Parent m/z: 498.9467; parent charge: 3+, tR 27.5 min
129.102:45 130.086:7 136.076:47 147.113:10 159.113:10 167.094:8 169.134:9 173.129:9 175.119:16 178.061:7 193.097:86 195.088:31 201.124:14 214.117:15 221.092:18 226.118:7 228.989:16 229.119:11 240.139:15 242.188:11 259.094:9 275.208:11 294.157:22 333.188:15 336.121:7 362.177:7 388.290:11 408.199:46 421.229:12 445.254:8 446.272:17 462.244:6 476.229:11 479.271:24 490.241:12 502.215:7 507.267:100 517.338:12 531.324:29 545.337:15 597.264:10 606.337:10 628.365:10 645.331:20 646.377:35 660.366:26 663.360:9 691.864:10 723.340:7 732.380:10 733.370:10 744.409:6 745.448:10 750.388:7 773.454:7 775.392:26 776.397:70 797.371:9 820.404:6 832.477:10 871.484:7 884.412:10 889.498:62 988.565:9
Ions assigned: 147.11 [y1 +K]; 275.21 [y2 +K]; 388.29 [y3 +L]; 517.34 [y4 +E]; 646.38 [y5 +E]; 745.45 [y6 +V]; 832.48 [y7 +S]; 889.50 [y8 +G]; 445.25 [y8++]; 988.57 [y9 +V]; 195.09 [b2 +GH]; 294.16 [b3 +V]; 408.20 [b4 +N]; 507.27 [b5 +V]; 606.34 [b6 +V]; 663.36 [b7 +G]; 750.39 [b8 +S]; 129.10 [y1-H2O]; 130.09 [y1-NH3]; 628.37 [y5-H2O]; 871.48 [y8-H2O]; 490.24 [b5-NH3]; 732.38 [b8-H2O]; 733.37 [b8-NH3]; 167.09 [a2]; 479.27 [a5]
Shortlist:
1. GHVNVVGSVEELKK: high
Modifications: none
Calculated monoisotopic mass: 1493.8202 Da
Backbone bonds with an ion: 12 of 13
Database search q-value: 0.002
Observed mass: 1493.818 Da
Peptide ends: one end was not made by the enzyme
Residues the ladder does not order: G1-H2

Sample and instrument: Recorded for this sample: organism: Metallosphaera javensis and Candidatus Micrarchaeota ARM-1; material: whole cells; treatment: co-culture with symbiont ARM-1. The protease here was trypsin. Setup: Orbitrap Exploris 480, HCD.